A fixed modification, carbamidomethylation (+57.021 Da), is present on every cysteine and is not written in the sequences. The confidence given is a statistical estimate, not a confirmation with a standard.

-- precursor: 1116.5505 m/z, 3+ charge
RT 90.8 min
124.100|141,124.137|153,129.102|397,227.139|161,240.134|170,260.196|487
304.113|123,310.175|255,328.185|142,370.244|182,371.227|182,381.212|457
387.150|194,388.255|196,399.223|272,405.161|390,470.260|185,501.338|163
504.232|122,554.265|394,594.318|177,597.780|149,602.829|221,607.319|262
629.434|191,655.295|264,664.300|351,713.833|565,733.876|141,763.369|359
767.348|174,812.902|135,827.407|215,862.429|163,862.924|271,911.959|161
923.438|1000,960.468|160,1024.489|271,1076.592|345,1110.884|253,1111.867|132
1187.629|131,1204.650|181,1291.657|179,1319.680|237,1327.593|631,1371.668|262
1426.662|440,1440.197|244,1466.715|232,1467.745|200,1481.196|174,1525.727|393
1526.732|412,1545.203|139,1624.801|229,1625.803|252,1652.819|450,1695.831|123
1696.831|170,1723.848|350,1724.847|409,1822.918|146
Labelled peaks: 260.20 (y_2), 388.26 (y_3), 501.34 (y_4), 629.43 (y_5), 1076.59 (y_10), 1204.65 (y_11), 602.83 (y_11^2), 1319.68 (y_12), 733.88 (y_13^2), 1652.82 (y_15), 1723.85 (y_16), 862.43 (y_16^2), 1822.92 (y_17), 911.96 (y_17^2), 328.19 (b_3), 399.22 (b_4), 470.26 (b_5), 607.32 (b_6), 767.35 (b_7), 923.44 (b_9), 1024.49 (b_10), 1327.59 (b_13), 664.30 (b_13^2), 1426.66 (b_14), 713.83 (b_14^2), 1525.73 (b_15), 763.37 (b_15^2), 1624.80 (b_16), 812.90 (b_16^2), 1695.83 (b_17), 370.24 (y_3-H2O), 371.23 (y_3-NH3), 1187.63 (y_11-NH3), 594.32 (y_11-NH3^2), 310.18 (b_3-H2O), 381.21 (b_4-H2O), 554.27 (b_11-H2O^2), 597.78 (b_12-H2O^2), 655.30 (b_13-H2O^2), 1110.88 (precursor-NH3^3), 304.11 (int TSD), 405.16 (int TTSD), 862.92 (y_16^2+i), 1526.73 (b_15+i), 1625.80 (b_16+i), 1696.83 (b_17+i), 1724.85 (y_16+i)
Candidate: VVT[Formyl]AAHCGVTTSDVVVAGEFDQGSSSEKIQKL - possible or [Formyl]-VVTAAHCGVTTSDVVVAGEFDQGSSSEKIQKL - unlikely
Neutral mass: 3346.630 Da

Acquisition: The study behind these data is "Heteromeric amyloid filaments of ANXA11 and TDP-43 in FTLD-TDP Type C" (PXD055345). Species of origin: Homo sapiens. Sample details: material: prefrontal cortex, sarkosyl-insoluble filament extract; clinical group: FTLD-TDP type C; extract: sarkosyl-insoluble, chymotrypsin digest; fraction: 4. The protein sample was treated with chymotrypsin for digestion. Run on Q Exactive Plus, fragmented with HCD.